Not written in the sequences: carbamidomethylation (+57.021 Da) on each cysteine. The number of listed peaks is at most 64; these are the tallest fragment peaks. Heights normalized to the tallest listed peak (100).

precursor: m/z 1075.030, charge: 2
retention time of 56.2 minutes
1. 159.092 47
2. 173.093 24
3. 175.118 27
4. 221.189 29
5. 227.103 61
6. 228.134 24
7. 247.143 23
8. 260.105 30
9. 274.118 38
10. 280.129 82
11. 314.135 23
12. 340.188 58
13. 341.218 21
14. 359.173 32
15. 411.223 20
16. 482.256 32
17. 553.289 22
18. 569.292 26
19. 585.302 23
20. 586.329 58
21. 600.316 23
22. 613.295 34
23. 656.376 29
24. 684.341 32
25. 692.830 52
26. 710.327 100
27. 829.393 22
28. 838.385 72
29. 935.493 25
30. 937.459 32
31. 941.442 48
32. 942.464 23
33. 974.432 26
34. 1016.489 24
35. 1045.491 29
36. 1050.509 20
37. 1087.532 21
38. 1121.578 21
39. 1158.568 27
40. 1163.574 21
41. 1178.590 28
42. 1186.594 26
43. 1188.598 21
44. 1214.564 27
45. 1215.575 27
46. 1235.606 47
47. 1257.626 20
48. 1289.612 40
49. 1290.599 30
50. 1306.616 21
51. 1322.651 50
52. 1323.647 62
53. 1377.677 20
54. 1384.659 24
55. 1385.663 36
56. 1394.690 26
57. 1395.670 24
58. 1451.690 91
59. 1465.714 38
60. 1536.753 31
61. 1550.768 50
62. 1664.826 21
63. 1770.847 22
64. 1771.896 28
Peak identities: 280.129 y(2) +FN; 935.493 y(7); 1323.647 y(10) +CEV; 1394.690 y(11) +A; 1465.714 y(12) +A; 1536.753 y(13) +A; 274.118 b(2) +WS; 613.295 b(5) +PEL; 684.341 b(6) +A; 1214.564 b(11); 829.393 b(14)^2+ +WKE; 1770.847 b(15) +I; 1306.616 y(10)-NH3; 1377.677 y(11)-NH3; 585.302 a(5); 314.135 internal SPE; 340.188 internal PEL; 411.223 internal PELA; 159.092 imm W; 1215.575 b(11) iso1
Call: WSPELAAACEVWKEIVFN (confidence 99%)
Calculated mass: 2148.0350 Da; Explained intensity: 31%; Bond coverage: 9 of 17; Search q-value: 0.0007; Measured neutral mass: 2148.045 Da

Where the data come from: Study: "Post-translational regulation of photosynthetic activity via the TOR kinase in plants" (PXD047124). The sample derives from Nicotiana benthamiana. The sample: material: leaf; treatment: AZD-8055 (TOR inhibitor); dose: 10 µM. The sample was digested using trypsin. The instrument was Q Exactive, and the fragmentation method was HCD.